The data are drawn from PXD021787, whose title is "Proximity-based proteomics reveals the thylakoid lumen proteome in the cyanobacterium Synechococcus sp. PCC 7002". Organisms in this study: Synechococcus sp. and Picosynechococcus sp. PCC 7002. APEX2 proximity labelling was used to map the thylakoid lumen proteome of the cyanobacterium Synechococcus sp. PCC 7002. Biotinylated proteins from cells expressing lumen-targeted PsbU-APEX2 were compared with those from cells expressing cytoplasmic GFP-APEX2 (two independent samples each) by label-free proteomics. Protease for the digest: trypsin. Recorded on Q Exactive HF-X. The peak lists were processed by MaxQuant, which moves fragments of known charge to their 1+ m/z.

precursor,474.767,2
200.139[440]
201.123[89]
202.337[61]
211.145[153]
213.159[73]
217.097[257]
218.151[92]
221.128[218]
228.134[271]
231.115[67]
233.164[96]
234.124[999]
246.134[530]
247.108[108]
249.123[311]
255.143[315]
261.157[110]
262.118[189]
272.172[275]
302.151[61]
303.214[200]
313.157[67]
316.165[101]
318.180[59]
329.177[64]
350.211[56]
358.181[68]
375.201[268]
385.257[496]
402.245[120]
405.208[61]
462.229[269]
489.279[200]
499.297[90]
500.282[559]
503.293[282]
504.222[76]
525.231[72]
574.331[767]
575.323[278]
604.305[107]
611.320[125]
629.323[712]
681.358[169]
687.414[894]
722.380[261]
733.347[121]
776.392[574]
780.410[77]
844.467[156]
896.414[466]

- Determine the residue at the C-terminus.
  Arginine [R].

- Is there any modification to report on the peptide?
  No, none.

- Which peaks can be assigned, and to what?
  402.245	y_4
503.293	y_5
574.331	y_6
687.414	y_7
262.118	b_2
375.201	b_3
604.305	b_6
234.124	a_2
228.134	GAV internal

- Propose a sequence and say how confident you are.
  1) NFLATGAVR (confident, 98%)

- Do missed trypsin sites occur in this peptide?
  It has none.